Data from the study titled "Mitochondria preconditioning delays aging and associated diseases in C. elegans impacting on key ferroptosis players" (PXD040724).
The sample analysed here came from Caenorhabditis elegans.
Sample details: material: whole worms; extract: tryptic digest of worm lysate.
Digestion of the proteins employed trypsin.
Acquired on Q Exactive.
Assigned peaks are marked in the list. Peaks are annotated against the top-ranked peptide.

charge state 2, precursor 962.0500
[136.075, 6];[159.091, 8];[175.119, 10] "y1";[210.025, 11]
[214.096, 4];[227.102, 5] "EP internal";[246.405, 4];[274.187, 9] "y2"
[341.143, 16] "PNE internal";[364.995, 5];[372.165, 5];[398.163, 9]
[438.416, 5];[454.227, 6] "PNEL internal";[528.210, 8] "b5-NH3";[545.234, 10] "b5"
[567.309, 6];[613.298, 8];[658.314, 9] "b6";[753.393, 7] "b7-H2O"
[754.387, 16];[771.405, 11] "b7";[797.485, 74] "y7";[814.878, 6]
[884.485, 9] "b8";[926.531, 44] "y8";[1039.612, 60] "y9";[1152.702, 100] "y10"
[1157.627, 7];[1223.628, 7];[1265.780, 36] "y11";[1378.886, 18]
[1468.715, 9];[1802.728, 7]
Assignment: FGPNELILLEPALLEVR
Match confidence: 99%
PTMs: none
Formula: C90H147N21O25
Theoretical neutral mass: 1922.0877 Da
Explained intensity: 75%
Bond coverage: 8 of 16
Protein: Uncharacterized protein R05D3.9 (R05D3.9/R05D3.10, P34542)
Taxon: Caenorhabditis elegans
Residues the ladder does not order: F1-E5, P11-E15